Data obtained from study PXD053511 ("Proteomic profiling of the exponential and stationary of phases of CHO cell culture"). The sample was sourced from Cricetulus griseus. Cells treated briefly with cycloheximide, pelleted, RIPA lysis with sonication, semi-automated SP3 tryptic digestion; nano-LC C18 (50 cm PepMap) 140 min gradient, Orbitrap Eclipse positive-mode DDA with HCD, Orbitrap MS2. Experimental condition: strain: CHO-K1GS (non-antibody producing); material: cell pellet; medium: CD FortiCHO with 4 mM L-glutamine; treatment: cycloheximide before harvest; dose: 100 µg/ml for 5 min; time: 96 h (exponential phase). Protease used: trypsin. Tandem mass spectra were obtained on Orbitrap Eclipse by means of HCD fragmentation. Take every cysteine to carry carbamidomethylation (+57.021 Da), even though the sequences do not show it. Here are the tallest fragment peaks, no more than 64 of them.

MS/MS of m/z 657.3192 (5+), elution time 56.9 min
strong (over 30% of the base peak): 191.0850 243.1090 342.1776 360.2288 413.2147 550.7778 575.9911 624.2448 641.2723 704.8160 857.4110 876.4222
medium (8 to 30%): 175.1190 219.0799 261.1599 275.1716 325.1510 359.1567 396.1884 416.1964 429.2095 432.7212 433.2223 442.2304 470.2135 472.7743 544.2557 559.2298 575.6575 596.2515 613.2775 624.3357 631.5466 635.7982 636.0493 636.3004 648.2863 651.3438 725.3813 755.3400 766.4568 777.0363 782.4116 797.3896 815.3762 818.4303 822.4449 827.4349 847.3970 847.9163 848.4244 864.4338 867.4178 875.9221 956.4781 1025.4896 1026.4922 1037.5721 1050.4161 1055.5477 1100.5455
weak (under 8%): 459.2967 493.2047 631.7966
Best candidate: LPTTAASTPDAVDKYLETPGDENEHAHFQK 0.60
Peak annotations:
* 275.1716 = y2
* 704.8160 = y12^2+
* 470.2135 = y12^3+
* 755.3400 = y13^2+
* 847.3970 = y22^3+
* 624.3357 = b7-H2O
* 725.3813 = b8-H2O